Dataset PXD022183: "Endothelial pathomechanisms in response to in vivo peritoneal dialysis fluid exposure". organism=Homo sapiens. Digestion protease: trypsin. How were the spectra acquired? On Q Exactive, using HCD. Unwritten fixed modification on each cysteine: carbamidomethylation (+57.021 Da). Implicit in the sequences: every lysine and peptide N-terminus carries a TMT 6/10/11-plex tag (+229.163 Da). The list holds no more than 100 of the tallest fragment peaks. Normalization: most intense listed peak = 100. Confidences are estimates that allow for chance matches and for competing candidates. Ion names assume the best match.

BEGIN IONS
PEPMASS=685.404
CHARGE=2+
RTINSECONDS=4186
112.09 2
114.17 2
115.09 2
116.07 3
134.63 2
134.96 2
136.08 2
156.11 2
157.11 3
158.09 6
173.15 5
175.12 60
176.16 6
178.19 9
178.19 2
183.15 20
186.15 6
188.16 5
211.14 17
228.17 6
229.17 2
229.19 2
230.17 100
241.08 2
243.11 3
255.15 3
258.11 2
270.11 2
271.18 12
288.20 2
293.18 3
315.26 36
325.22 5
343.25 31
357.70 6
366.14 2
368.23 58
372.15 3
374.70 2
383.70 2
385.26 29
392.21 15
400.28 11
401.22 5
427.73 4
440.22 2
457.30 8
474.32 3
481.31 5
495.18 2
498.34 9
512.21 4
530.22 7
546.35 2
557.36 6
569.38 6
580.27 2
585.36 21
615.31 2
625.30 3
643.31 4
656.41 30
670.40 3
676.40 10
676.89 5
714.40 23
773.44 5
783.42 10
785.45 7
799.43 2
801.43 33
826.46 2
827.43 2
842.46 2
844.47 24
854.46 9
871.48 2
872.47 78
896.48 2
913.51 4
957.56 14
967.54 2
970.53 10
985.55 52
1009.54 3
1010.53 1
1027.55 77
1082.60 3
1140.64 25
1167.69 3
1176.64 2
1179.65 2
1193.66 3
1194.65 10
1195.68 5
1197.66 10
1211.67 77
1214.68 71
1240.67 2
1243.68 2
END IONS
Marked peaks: [(175.12, "y1 +R"), (288.20, "y2 +L"), (385.26, "y3 +P"), (498.34, "y4 +L"), (569.38, "y5 +A"), (656.41, "y6 +S"), (785.45, "y7 +E"), (913.51, "y8 +Q"), (970.53, "y9 +G"), (1027.55, "y10 +G"), (343.25, "b1 +I"), (400.28, "b2 +G"), (457.30, "b3 +G"), (585.36, "b4 +Q"), (714.40, "b5 +E"), (801.43, "b6 +S"), (872.47, "b7 +A"), (985.55, "b8 +L"), (1082.60, "b9 +P"), (1195.68, "b10 +L"), (157.11, "y1-H2O"), (158.09, "y1-NH3"), (271.18, "y2-NH3"), (368.23, "y3-NH3"), (481.31, "y4-NH3"), (896.48, "y8-NH3"), (1009.54, "y10-H2O"), (1010.53, "y10-NH3"), (783.42, "b6-H2O"), (854.46, "b7-H2O"), (967.54, "b8-H2O"), (315.26, "a1"), (557.36, "a4"), (773.44, "a6"), (844.47, "a7"), (957.56, "a8"), (1167.69, "a10"), (676.40, "prec-H2O^2"), (676.89, "prec-NH3^2"), (183.15, "int(LP-CO)"), (211.14, "int(LP)"), (243.11, "int(GGQ)"), (258.11, "int(QE)"), (372.15, "int(GGQE)"), (112.09, "imm. R-NH3"), (230.17, "intact tag")]
Rank 1: IGGQESALPLR
P(correct): 99%
Runners-up: nothing close
Calculated monoisotopic mass: 1368.7928 Da
Backbone bonds with an ion: 10 of 10
Protein: 2-oxoglutarate dehydrogenase complex component E1 (OGDH, Q02218)
Position in protein: 194-204
Organism: Homo sapiens
Neutral mass: 1368.793 Da
Order not shown by the fragments: none